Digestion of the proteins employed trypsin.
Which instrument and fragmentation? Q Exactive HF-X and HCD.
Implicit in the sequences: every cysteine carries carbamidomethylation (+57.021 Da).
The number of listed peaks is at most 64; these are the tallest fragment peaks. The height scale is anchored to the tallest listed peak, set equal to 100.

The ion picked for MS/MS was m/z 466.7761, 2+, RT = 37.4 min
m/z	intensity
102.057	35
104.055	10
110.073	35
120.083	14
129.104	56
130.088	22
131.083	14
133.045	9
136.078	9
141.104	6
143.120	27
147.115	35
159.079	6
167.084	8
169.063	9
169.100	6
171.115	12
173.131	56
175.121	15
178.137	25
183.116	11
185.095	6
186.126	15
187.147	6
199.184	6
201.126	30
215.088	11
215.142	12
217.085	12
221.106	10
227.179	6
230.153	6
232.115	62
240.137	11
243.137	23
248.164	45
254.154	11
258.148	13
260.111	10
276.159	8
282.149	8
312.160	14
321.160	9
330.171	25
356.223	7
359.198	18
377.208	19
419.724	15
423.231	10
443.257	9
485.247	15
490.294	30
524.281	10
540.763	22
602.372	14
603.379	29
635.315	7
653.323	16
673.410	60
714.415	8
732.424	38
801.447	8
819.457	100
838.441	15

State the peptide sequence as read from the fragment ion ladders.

Neutral precursor mass: 931.538 Da, from m/z 466.7761 at charge 2+.

y series read C-terminus first; origin at water plus a proton (19.018):
y1 147.115: +128.097 = K
y2 248.164: +101.049 = T
y3 377.208: +129.044 = E
y4 490.294: +113.086 = L/I
y5 603.379: +113.085 = L/I
y6 732.424: +129.045 = E
y7 819.457: +87.033 = S
Beyond the last y ion, up to the whole peptide (MH+): 113.09 = L/I

b-ion series, N-terminus onward, starting at 1.007 (a proton):
b2 201.126: +200.119 = a gap that fits L/I + S, or T + V (order open)
b3 330.171: +129.045 = E
b4 443.257: +113.086 = L/I

Peptide match ISEILETK; calc. mass 931.523 Da. The steps do not tell L from I, so the letters chosen there are not shown by the ladders.

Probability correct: 99%
Ion assignments: {"y1": 147.115, "y2": 248.164, "y3": 377.208, "y4": 490.294, "y5": 603.379, "y6": 732.424, "y7": 819.457, "b2": 201.126, "b3": 330.171, "b4": 443.257, "y1-H2O": 129.104, "y1-NH3": 130.088, "y2-H2O": 230.153, "y3-H2O": 359.198, "y6-H2O": 714.415, "y7-H2O": 801.447, "b2-H2O": 183.116, "b3-H2O": 312.160, "a2": 173.131, "internal IL-CO": 199.184, "internal EI-CO": 215.142, "internal SE": 217.085, "internal IL": 227.179, "internal EI": 243.137, "internal EIL": 356.223, "imm. E": 102.057}
Probable second peptide in the scan: EGLEMGKETFEK/3 at m/z 466.57, with y2 276.159, y3 423.231, y4 524.281, y5 653.323, y7 838.441